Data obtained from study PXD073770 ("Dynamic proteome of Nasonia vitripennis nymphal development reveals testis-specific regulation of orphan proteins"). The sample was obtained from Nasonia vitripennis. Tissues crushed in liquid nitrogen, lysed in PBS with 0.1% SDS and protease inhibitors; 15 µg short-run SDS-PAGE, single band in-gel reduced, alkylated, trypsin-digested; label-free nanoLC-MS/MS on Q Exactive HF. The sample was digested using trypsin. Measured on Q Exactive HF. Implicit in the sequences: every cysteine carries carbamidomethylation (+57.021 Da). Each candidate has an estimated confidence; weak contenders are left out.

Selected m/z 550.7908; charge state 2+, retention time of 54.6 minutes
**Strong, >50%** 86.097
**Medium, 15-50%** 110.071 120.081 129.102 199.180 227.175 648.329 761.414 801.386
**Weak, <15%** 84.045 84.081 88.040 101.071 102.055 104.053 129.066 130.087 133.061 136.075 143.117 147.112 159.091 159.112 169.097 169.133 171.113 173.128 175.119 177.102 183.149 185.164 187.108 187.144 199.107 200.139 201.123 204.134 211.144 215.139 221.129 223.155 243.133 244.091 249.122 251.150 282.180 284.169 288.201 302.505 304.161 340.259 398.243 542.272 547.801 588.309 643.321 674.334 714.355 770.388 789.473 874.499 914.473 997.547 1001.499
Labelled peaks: 175.119 [y1], 542.272 [y4], 643.321 [y5], 714.355 [y6], 801.386 [y7], 914.473 [y8], 1001.499 [y9], 187.108 [b2], 169.097 [b2-H2O], 282.180 [b3-H2O], 159.112 [a2], 86.097 [Imm-L/I], 120.081 [Imm-F], 136.075 [Imm-Y]
Suggested sequence: VSLSATGFYR (0.99)
Calculated mass: 1099.5662 Da | Precursor error: +0.8 ppm | Share of listed intensity explained: 39% | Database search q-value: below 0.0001 | Observed mass: 1099.567 Da | Stretches of unproven order: G7-Y9